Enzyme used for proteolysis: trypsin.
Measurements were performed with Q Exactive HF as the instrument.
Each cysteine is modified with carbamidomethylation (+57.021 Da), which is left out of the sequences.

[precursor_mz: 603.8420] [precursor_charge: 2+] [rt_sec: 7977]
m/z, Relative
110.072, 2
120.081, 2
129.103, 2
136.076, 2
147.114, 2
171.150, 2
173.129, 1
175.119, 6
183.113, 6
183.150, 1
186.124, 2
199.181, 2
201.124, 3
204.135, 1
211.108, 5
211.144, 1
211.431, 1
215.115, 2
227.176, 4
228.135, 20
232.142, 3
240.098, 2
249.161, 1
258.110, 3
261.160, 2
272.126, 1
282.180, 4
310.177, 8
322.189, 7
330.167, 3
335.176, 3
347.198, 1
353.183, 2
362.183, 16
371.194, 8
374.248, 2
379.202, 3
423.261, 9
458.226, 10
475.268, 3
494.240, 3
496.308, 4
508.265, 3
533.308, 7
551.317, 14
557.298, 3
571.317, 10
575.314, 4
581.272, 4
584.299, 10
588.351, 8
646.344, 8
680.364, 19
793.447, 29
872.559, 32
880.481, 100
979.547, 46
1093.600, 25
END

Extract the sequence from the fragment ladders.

Charge 2+ and m/z 603.8420 put the neutral mass of the precursor at 1205.669 Da.

y ladder as read from the C-terminus, with water plus a proton (19.018) as the base:
y1 147.114: +128.096 = K
y2 310.177: +163.063 = Y
y3 423.261: +113.084 = L/I
y4 551.317: +128.056 = Q
y5 680.364: +129.047 = E
y6 793.447: +113.083 = L/I
y7 880.481: +87.034 = S
y8 979.547: +99.066 = V
y9 1093.600: +114.053 = N
Gap from the last y ion to MH+: 113.08 = L/I

It matches LNVSLEQLYK, which is 1205.666 Da by calculation. The masses do not tell L from I, so that choice is not read from the ladders.

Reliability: 0.99
Annotated peaks: 129.103 (y1-H2O); 136.076 (Imm-Y); 147.114 (y1); 173.129 (internal SL-CO); 183.113 (internal SL-H2O); 201.124 (internal SL); 211.108 (b2-NH3); 228.135 (b2); 240.098 (internal EQ-H2O); 258.110 (internal EQ); 310.177 (y2); 330.167 (internal SLE); 353.183 (internal LEQ-H2O); 371.194 (internal LEQ); 423.261 (y3); 458.226 (internal SLEQ); 533.308 (y4-H2O); 551.317 (y4); 680.364 (y5); 793.447 (y6); 880.481 (y7); 979.547 (y8); 1093.600 (y9)